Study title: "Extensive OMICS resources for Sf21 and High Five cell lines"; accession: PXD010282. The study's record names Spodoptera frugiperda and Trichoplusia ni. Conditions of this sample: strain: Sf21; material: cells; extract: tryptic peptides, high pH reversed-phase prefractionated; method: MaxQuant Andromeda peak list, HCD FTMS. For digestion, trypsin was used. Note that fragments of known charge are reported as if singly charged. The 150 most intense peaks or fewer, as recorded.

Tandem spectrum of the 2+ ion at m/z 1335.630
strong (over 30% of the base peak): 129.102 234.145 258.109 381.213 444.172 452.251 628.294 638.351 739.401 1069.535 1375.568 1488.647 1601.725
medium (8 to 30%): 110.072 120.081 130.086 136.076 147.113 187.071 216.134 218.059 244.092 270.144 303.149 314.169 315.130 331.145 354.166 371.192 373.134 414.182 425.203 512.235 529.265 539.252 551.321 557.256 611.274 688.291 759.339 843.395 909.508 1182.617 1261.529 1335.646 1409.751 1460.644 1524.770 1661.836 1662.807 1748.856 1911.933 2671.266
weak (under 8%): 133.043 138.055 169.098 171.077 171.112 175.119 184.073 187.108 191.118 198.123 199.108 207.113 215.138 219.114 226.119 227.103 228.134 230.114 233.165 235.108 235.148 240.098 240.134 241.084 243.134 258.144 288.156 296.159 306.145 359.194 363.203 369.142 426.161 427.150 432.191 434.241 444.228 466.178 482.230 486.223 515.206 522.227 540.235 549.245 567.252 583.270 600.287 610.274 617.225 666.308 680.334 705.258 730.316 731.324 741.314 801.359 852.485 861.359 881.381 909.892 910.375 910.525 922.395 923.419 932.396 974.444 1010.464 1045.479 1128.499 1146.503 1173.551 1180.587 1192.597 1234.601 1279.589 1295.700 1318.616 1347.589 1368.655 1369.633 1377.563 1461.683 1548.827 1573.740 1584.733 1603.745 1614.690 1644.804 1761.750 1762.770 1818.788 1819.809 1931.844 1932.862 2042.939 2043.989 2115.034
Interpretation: ADQELAMYSHDNIIC(cam)GITSVAFSK - 0.99
PTMs: carbamidomethylation on C15 | Molecular formula: C115H180N30O39S2 | Calculated monoisotopic mass: 2669.2465 Da | Intensity explained: 80% | Bond coverage: 22 of 23 | Neutral mass: 2669.245 Da | Residues whose order the peaks leave open: A1-D2
Explained peaks: [(147.113, "y1"), (234.145, "y2"), (381.213, "y3"), (452.251, "y4"), (551.321, "y5"), (638.351, "y6"), (739.401, "y7"), (852.485, "y8"), (909.508, "y9"), (1069.535, "y10"), (1182.617, "y11"), (1295.700, "y12"), (1409.751, "y13"), (1524.770, "y14"), (1661.836, "y15"), (1748.856, "y16"), (1911.933, "y17"), (2042.939, "y18"), (187.071, "b2"), (315.130, "b3"), (444.172, "b4"), (557.256, "b5"), (628.294, "b6"), (759.339, "b7"), (922.395, "b8"), (1146.503, "b10"), (1261.529, "b11"), (1375.568, "b12"), (688.291, "b12++"), (1488.647, "b13"), (1601.725, "b14"), (801.359, "b14++"), (1761.750, "b15"), (881.381, "b15++"), (1818.788, "b16"), (909.892, "b16++"), (1931.844, "b17"), (129.102, "y1-H2O"), (130.086, "y1-NH3"), (216.134, "y2-H2O"), (363.203, "y3-H2O"), (434.241, "y4-H2O"), (1644.804, "y15-NH3"), (426.161, "b4-H2O"), (427.150, "b4-NH3"), (539.252, "b5-H2O"), (540.235, "b5-NH3"), (610.274, "b6-H2O"), (611.274, "b6-NH3"), (741.314, "b7-H2O"), (529.265, "a5"), (1460.644, "a13"), (1573.740, "a14"), (169.098, "int. SV-H2O"), (171.112, "int. GI"), (187.108, "int. SV"), (191.118, "int. AF-CO"), (207.113, "int. FS-CO"), (215.138, "int. IT"), (218.059, "int. C(cam)G"), (219.114, "int. AF"), (228.134, "int. NI"), (230.114, "int. QE-CO"), (235.108, "int. FS"), (240.098, "int. QE-H2O"), (240.134, "int. SVA-H2O"), (243.134, "int. EL"), (244.092, "int. DQ"), (258.109, "int. QE"), (258.144, "int. SVA"), (270.144, "int. TSV-H2O"), (288.156, "int. TSV"), (296.159, "int. ELA-H2O"), (306.145, "int. AFS"), (314.169, "int. ELA"), (331.145, "int. IC(cam)G"), (359.194, "int. GITS"), (371.192, "int. QEL"), (373.134, "int. DQE"), (432.191, "int. C(cam)GIT"), (444.228, "int. IIC(cam)G"), (486.223, "int. DQEL"), (110.072, "imm. H"), (120.081, "imm. F"), (133.043, "imm. C(cam)"), (136.076, "imm. Y"), (235.148, "y2 M+1"), (1932.862, "b17 M+1")]